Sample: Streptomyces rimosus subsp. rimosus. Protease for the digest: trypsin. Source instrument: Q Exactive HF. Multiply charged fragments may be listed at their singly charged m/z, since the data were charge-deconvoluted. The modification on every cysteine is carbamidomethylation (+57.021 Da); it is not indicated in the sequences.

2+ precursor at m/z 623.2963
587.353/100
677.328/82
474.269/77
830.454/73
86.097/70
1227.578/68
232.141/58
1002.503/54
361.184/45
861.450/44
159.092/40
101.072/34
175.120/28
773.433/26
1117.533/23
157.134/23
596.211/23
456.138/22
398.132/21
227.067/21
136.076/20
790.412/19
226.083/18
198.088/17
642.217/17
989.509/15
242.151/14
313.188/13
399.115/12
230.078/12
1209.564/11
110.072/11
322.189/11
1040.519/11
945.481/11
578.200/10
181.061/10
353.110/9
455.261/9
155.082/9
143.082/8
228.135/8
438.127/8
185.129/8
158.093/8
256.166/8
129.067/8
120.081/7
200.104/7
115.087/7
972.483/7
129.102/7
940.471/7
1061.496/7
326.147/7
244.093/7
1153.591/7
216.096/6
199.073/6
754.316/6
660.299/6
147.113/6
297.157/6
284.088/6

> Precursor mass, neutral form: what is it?
Taking the proton mass 1.00728 off the m/z and then multiplying by 2 gives 1244.578 Da.

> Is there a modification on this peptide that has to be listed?
Nope.

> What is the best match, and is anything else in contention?
QDGDGWLLEGR - high

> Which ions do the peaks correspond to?
587.353 [y5], 474.269 [y4], 830.454 [y7], 86.097 [imm(L/I)], 232.141 [y2], 1002.503 [y9], 361.184 [y3], 159.092 [imm(W)], 101.072 [a1], 175.120 [y1], 773.433 [y6], 1117.533 [y10], 456.138 [b5-17], 398.132 [b4-18], 227.067 [b2-17], 226.083 [b2-18], 642.217 [b6-17], 399.115 [b4-17], 230.078 [internal GDG], 945.481 [y8], 158.093 [y1-17], 244.093 [b2], 216.096 [a2], 754.316 [b7-18], 284.088 [b3-17]

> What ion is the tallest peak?
m/z 587.353 represents y5, namely the last 5 residues (LLEGR), charge 1+.

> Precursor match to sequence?
The theoretical value, m/z 623.2966, yields a relative error of -0.4 ppm.

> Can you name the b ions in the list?
b2.